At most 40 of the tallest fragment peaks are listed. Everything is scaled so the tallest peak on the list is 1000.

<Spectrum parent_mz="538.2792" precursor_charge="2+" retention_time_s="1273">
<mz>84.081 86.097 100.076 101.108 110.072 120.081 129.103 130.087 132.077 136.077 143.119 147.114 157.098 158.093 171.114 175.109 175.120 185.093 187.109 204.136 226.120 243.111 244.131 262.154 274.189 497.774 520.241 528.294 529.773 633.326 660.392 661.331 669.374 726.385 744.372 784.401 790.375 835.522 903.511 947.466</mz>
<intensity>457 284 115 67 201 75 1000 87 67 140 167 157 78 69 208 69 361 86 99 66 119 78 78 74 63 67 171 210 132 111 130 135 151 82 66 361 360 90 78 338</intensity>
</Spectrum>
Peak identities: y1+ 175.120, y5+ 669.374, y6+ 784.401, y7+ 947.466, y1-NH3+ 158.093, a1+ 101.108, prec-NH3++ 529.773, Imm-K-NH3 84.081, Imm-L/I 86.097, Imm-H 110.072, Imm-Y 136.077
Candidates:
* KYDE[+14.0157]LHTR: 85%
Calculated mass: 1074.5458 Da | Precursor mass error: -1.8 ppm | Bond coverage: 4 of 7 | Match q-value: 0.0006 | Organism: Prevotella intermedia | Measured neutral mass: 1074.544 Da | Order not fixed by the main ion series: E4-T7

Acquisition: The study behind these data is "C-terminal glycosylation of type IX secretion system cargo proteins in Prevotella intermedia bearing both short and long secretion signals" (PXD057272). Sample organism: Prevotella intermedia ATCC 25611 = DSM 20706. The proteins were cleaved with trypsin. Tandem mass spectra were obtained on Orbitrap Fusion Lumos.